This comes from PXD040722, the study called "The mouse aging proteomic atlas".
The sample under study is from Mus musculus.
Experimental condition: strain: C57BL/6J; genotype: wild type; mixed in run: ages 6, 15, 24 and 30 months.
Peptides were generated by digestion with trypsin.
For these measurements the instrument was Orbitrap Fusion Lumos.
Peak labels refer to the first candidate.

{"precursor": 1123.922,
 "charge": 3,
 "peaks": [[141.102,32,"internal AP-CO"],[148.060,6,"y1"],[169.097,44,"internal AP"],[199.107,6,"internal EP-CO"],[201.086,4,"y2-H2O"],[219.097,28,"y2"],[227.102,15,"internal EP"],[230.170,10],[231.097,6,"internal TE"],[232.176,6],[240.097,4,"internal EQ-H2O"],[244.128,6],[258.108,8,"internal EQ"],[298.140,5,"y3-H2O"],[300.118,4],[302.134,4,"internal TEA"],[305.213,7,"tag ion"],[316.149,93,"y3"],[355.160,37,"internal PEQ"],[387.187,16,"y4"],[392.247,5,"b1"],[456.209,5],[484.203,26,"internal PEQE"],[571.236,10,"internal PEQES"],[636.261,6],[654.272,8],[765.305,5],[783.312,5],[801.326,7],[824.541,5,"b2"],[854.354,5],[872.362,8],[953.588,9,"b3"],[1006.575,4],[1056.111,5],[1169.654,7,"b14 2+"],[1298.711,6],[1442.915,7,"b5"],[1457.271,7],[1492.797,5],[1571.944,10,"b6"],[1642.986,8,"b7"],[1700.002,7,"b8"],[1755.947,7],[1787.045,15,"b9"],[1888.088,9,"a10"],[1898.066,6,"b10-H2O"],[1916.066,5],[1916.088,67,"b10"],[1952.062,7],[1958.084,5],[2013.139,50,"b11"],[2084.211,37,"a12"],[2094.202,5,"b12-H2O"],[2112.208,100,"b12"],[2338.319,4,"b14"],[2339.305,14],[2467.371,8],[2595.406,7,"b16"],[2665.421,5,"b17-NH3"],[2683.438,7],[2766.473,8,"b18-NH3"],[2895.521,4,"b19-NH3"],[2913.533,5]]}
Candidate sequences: {"(tmtpro)-SK(tmtpro)EGK(tmtpro)EAGSEPVPEQESTEAAPAE": "confident"}
Modifications: a TMTpro tag on the N-terminus, a TMTpro tag on K2 and a TMTpro tag on K5 | Formula: C125[13C]21H236N30[15N]6O53 | Calculated mass: 3368.7405 Da | Explained intensity: 82% | Bond coverage: 17 of 23 | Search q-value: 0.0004 | From protein: Pre-mRNA 3'-end-processing factor FIP1 (Fip1l1, Q9D824) | Residues: 558-581 | Taxon: Mus musculus | Measured neutral mass: 3368.744 Da | Residues whose order the peaks leave open: G4-K5, P13-E14, Q15-E16, S17-A20